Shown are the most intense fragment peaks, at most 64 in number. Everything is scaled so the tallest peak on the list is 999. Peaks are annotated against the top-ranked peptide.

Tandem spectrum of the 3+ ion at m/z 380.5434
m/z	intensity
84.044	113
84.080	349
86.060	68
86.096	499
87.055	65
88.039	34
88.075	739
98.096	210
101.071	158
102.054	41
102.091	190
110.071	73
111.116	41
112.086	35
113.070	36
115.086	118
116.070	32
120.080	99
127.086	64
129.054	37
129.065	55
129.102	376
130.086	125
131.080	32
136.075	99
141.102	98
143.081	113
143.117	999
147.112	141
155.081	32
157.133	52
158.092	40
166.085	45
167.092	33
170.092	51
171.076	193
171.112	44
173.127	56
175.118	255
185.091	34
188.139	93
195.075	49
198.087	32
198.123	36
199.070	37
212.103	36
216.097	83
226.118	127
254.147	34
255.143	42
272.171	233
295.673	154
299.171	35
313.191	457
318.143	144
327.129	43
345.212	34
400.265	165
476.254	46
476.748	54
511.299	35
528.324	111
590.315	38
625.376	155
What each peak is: 143.117 a1 | 86.096 imm. L/I | 313.191 y5^2+ | 84.080 imm. K-NH3 | 175.118 y1 | 272.171 y2 | 400.265 y3 | 101.071 imm. Q | 625.376 y5 | 84.044 imm. Q-NH3 | 528.324 y4 | 476.748 y8-NH3^2+ | 476.254 y8-H2O^2+ | 171.112 b1 | 255.143 y2-NH3 | 158.092 y1-NH3 | 299.171 b2 | 511.299 y4-NH3 | 112.086 imm. R-NH3 | 88.039 imm. D
Peptide: [+57.0215]-IQTDPQKPR
Confidence: 90%
Modified residues: carbamidomethylation on the N-terminus
Chemical formula: C48H82N16O16
Calculated mass: 1138.6095 Da
Matched intensity: 47%
Backbone bonds with an ion: 7 of 8
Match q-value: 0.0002
Order not shown by the fragments: T3-D4

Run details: Runs compare knockout and wild-type samples across two acquisition batches. The later batch pairs liver and lung samples from individual knockout and wild-type animals; the earlier batch splits samples into H and L groups. Protease for the digest: trypsin. Precursor fragmentation: HCD.